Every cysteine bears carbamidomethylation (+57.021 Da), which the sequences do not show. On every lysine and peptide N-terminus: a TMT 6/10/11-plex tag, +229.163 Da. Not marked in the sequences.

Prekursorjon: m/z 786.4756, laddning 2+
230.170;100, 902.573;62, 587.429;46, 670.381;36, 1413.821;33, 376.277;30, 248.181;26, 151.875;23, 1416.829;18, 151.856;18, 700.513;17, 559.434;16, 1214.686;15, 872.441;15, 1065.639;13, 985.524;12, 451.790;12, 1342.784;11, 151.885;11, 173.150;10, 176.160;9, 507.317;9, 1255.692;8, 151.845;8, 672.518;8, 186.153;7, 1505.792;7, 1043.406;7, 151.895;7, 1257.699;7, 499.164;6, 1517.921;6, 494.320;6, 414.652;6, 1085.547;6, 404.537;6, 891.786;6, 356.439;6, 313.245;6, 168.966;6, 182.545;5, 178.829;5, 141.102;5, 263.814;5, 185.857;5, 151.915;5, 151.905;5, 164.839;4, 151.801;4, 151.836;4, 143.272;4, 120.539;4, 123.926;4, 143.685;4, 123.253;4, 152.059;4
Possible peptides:
1. KISDYMK (90%)
Backbone bonds with an ion: 5 of 6
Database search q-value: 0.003
Fragment annotation: 376.277 is y1; 507.317 is y2; 670.381 is y3; 872.441 is y5; 985.524 is y6; 587.429 is b1; 700.513 is b2; 902.573 is b4; 451.790 is b4^2; 1065.639 is b5; 559.434 is a1; 672.518 is a2; 230.170 is whole tag

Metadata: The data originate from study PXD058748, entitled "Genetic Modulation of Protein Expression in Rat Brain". The sample under study is from Rattus norvegicus. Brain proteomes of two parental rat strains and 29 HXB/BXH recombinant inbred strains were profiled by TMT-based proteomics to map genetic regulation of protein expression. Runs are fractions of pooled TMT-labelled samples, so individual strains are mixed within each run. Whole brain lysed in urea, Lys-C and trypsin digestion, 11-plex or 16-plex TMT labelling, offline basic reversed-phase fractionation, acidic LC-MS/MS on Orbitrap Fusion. Sample conditions: material: whole brain. enzyme=trypsin. Fragmentation: HCD; instrument: Orbitrap Fusion.